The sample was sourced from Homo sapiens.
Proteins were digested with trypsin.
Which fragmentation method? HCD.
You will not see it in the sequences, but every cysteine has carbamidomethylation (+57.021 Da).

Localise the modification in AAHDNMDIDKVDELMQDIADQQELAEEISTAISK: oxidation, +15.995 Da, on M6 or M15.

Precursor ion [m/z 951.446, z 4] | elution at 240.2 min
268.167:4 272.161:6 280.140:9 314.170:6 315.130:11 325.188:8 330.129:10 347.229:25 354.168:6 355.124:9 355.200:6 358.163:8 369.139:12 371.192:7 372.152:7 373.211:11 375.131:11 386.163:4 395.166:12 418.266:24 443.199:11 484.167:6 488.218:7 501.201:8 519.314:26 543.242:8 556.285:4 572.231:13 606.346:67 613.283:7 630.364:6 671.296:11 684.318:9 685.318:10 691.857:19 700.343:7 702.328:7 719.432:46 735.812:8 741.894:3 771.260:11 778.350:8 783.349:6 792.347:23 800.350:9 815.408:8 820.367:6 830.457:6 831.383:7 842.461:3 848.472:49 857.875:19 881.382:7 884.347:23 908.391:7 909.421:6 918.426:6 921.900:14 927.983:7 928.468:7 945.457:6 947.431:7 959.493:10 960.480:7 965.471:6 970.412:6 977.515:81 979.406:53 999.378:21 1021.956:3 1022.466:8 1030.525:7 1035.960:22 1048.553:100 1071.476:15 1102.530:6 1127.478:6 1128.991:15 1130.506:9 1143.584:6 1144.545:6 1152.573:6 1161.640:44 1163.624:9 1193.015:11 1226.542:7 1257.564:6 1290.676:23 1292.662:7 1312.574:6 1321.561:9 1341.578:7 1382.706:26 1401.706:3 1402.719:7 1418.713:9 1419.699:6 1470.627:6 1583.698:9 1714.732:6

Position of the modification: M6. Written out: AAHDNM(ox)DIDKVDELMQDIADQQELAEEISTAISK. A modification at M6 accounts for b14++ at 792.347, b8 at 884.347 and b9 at 999.378, whereas one at M15 does not.

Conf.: 99%
Annotated peaks: {"347.229": "y3", "418.266": "y4", "519.314": "y5", "606.346": "y6", "719.432": "y7", "848.472": "y8", "977.515": "y9", "1048.553": "y10", "1161.640": "y11", "1290.676": "y12", "1418.713": "y13", "1402.719": "y25++", "280.140": "b3", "395.166": "b4", "771.260": "b7", "884.347": "b8", "999.378": "b9", "1127.478": "b10", "1226.542": "b11", "1341.578": "b12", "671.296": "b12++", "1470.627": "b13", "735.812": "b13++", "1583.698": "b14", "792.347": "b14++", "1714.732": "b15", "857.875": "b15++", "921.900": "b16++", "979.406": "b17++", "1035.960": "b18++", "1071.476": "b19++", "1128.991": "b20++", "1193.015": "b21++", "1321.561": "b23++", "881.382": "b23+++", "830.457": "y8-H2O", "959.493": "y9-H2O", "960.480": "y9-NH3", "1030.525": "y10-H2O", "1401.706": "y13-NH3", "783.349": "b14-H2O++", "970.412": "b17-H2O++", "1312.574": "b23-H2O++", "272.161": "internal-AIS", "314.170": "internal-ELA", "315.130": "internal-ADQ", "330.129": "internal-AEE", "358.163": "internal-DEL", "371.192": "internal-QEL", "372.152": "internal-DQQ", "373.211": "internal-ISTA", "375.131": "internal-MQD", "488.218": "internal-LMQD"}